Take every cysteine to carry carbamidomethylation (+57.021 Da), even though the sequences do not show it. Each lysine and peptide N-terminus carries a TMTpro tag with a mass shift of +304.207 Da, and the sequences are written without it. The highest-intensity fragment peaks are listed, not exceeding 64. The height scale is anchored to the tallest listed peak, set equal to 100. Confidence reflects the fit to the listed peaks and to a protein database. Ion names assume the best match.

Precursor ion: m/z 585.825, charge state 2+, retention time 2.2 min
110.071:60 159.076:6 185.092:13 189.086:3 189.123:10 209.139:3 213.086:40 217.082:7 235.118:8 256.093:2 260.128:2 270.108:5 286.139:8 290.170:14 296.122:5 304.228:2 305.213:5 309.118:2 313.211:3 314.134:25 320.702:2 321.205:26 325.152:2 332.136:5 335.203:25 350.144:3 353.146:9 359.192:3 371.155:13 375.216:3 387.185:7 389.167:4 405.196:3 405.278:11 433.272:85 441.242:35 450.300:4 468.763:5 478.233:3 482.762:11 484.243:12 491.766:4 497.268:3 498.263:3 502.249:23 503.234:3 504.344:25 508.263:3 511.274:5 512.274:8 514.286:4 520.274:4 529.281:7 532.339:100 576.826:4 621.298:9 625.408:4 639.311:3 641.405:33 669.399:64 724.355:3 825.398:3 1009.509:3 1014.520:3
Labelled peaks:
- y2, 189.123
- y3, 290.170
- y4, 405.196
- y5, 502.249
- y6, 639.311
- b1, 433.272
- b2, 532.339
- b3, 669.399
- b5^2, 441.242
- b6^2, 491.766
- b7^2, 520.274
- y4-H2O, 387.185
- y5-H2O, 484.243
- y6-H2O, 621.298
- b4-NH3^2, 375.216
- b6-H2O^2, 482.762
- b7-H2O^2, 511.274
- a1, 405.278
- a2, 504.344
- a3, 641.405
- internal-TG, 159.076
- internal-PD-CO, 185.092
- internal-DT-CO, 189.086
- internal-PD, 213.086
- internal-DT, 217.082
- internal-HP, 235.118
- internal-PDT-H2O, 296.122
- internal-PDT, 314.134
- internal-HPD, 350.144
- internal-PDTG, 371.155
- immonium H, 110.071
- tag ion, 305.213
Best candidate: QVHPDTGI
Match probability: 99%
PTMs: only the fixed ones | Share of listed intensity explained: 79% | Backbone bonds with an ion: 7 of 7 | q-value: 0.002 | Stretches of unproven order: none

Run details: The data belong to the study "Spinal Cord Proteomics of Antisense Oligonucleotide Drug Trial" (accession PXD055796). Origin (species): Homo sapiens. The sample: run type: fraction series; material: spinal cord tissue; extract: high-pH reversed-phase peptide fraction; fraction: 49. The protein sample was treated with trypsin for digestion. Fragment spectra were generated by HCD and measured on Orbitrap Astral.